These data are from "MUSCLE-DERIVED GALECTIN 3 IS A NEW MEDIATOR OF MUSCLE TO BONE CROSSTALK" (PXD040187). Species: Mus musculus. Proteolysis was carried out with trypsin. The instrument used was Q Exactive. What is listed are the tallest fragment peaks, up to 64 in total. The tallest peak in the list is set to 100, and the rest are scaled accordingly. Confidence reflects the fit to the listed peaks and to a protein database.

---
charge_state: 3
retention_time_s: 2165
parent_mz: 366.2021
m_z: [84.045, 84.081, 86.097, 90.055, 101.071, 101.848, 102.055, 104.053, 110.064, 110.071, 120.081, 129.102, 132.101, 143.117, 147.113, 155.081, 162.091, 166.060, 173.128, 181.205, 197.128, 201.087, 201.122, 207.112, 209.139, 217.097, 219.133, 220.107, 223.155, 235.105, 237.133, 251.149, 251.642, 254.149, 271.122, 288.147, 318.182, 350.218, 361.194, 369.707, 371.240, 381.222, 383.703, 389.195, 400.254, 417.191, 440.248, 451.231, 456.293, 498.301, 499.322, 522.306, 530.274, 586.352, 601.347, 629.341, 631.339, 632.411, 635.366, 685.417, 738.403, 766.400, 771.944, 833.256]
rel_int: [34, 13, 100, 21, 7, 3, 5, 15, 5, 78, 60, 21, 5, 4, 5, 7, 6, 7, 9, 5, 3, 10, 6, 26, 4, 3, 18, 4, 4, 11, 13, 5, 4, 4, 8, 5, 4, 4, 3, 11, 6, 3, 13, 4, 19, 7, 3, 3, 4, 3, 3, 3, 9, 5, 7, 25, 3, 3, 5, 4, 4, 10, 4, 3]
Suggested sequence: MREIVHIQA
ID confidence: 0.50
Runners-up: MREIVHLQA [0.50]
The sequence fits with Ile and with Leu.
Labelled peaks under the best match: 84.045: imm(E-18), 86.097: imm(L/I), 90.055: y(1), 101.071: imm(Q), 102.055: imm(E), 104.053: imm(M), 110.071: imm(H), 201.087: y(2)-17, 209.139: int(VH-28), 223.155: int(HI-28), 237.133: int(VH), 251.149: int(HI), 271.122: b(2)-17, 288.147: b(2), 350.218: int(IVH), 383.703: b(6)(2+), 389.195: a(3), 417.191: b(3), 440.248: b(7)(2+), 451.231: y(4)-17, 498.301: int(REIV), 530.274: b(4), 601.347: a(5), 629.341: b(5), 738.403: a(6), 766.400: b(6)